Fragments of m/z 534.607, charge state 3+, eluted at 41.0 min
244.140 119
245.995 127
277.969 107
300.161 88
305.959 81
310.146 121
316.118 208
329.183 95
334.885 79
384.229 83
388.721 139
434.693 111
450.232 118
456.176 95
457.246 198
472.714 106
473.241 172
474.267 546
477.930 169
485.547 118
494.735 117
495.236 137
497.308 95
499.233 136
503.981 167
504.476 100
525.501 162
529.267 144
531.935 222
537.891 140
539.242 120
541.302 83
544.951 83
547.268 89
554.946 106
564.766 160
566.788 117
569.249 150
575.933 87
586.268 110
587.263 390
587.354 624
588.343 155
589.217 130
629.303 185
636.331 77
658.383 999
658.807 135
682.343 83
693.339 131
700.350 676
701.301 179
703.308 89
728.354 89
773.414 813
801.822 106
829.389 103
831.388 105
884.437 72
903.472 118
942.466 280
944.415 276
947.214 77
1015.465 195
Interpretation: N(deam)KLN(deam)DLEDALQQAK
Estimated confidence: 98%
Not ruled out: none found
Calculated mass: 1600.7944 Da
Matched intensity: 50%
From protein: Keratin, type II cytoskeletal 1 (KRT1, P04264)
Position in protein: 442-455
Organism: Homo sapiens
Observed mass: 1600.799 Da
Fragment matches:
- y(3)-NH3, 329.183
- y(4)-NH3, 457.246
- b(8) 2+, 472.714
- y(4), 474.267
- b(9)-H2O 2+, 499.233
- b(10) 2+, 564.766
- b(5)-H2O, 569.249
- b(5), 587.263
- y(5), 587.354
- y(6), 658.383
- b(6)-H2O, 682.343
- b(6), 700.350
- b(13) 2+, 728.354
- y(7), 773.414
- b(7), 829.389
- y(8)-H2O, 884.437
- b(8), 944.415
- b(9), 1015.465

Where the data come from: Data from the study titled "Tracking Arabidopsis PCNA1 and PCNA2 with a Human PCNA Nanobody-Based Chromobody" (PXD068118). Sample origin: Arabidopsis thaliana. Sample details: material: flower buds; treatment: pull-down with RFP-Trap; extract: formaldehyde cross-linked RFP-Trap immunoprecipitate. enzyme=trypsin. MS used: timsTOF Pro 2.